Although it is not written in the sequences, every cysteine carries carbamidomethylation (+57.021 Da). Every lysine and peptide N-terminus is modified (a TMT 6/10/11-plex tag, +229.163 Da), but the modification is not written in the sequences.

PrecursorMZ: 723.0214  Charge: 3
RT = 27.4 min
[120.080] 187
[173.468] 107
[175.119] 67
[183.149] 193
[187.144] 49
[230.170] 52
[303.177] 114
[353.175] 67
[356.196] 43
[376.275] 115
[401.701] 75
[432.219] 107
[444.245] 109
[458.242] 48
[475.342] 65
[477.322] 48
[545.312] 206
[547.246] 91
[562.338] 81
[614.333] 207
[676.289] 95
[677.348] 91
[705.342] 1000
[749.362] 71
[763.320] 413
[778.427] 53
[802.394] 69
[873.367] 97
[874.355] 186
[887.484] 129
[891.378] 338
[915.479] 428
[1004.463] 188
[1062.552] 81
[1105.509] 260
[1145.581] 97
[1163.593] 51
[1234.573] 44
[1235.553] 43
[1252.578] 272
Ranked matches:
* LSDCPIFTLQSEDEQR (confidence 99%)
Mods: only the fixed ones | Chemical formula: C89[13C]4H148N23[15N]O33S | Matched intensity: 78% | Backbone bonds with an ion: 13 of 15 | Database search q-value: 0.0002 | Protein's organism: Chaetomium thermophilum
Fragment ions: [(120.080, "F immonium"), (175.119, "y1"), (230.170, "cleaved tag"), (303.177, "y2"), (432.219, "y3"), (545.312, "b3"), (547.246, "y4"), (676.289, "y5"), (677.348, "a4"), (705.342, "b4"), (763.320, "y6"), (802.394, "b5"), (873.367, "y7-18"), (874.355, "y7-17"), (887.484, "a6"), (891.378, "y7"), (915.479, "b6"), (1004.463, "y8"), (1062.552, "b7"), (1105.509, "y9"), (1145.581, "b8-18"), (1163.593, "b8"), (1234.573, "y10-18"), (1235.553, "y10-17"), (1252.578, "y10")]

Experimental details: Derived from Thermochaetoides thermophila. Sample conditions: strain: CGMCC 3.17990; material: mycelium; medium: CCM medium; time: 3 days growth; temperature: 30, 50 and 55 °C mixed in one TMT set; fraction: 9. Proteins were cut into peptides with trypsin. Setup: Q Exactive Plus, HCD.